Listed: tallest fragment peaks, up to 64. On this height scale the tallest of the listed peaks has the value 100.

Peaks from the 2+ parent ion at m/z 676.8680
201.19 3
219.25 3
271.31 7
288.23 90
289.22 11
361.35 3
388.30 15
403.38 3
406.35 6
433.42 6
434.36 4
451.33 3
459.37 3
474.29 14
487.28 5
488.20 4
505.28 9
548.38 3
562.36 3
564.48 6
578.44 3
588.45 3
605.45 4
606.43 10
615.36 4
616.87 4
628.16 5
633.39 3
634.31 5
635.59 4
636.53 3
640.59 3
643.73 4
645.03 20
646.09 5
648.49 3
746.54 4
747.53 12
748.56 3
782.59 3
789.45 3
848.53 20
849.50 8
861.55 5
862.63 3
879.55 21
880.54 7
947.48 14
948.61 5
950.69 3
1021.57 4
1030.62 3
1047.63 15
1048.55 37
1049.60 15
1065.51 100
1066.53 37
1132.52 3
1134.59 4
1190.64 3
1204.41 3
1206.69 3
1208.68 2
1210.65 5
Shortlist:
#1 [iTRAQ8plex]-TVTGTDADLR, probability 0.99
Modified residues: an iTRAQ 8-plex tag on the N-terminus
Mass error: -2.6 ppm
Intensity explained: 73%
Cleavages seen: 6 of 9
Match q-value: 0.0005
Measured neutral mass: 1351.721 Da
Order not fixed by the main ion series: G4-D6, L9-R10
Peak identities:
- b8+, 1065.51
- y2+, 288.23
- b8-NH3+, 1048.55
- b8+ iso1, 1066.53
- b6+, 879.55
- y8+, 848.53
- b8-NH3+ iso1, 1049.60
- b8-H2O+, 1047.63
- y4+, 474.29
- y9+, 947.48
- y7+, 747.53
- b3+, 606.43
- b2+, 505.28
- y8+ iso1, 849.50
- b6+ iso1, 880.54
- y2-NH3+, 271.31
- b1+, 406.35
- y9+ iso1, 948.61
- b2-H2O+, 487.28
- b6-H2O+, 861.55
- b5-H2O+, 746.54
- b7+, 950.69
- y3+, 403.38
- a3+, 578.44
- b3-H2O+, 588.45
- y7+ iso1, 748.56
- b6-H2O+ iso1, 862.63

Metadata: The specimen is from Rattus rattus. Recorded for this sample: material: INS-1E insulinoma cells; strain: INS-1E. Digest: trypsin. Run on LTQ Orbitrap Velos, fragmented with CID. MS2 resolution: low (0.5 m/z tolerance).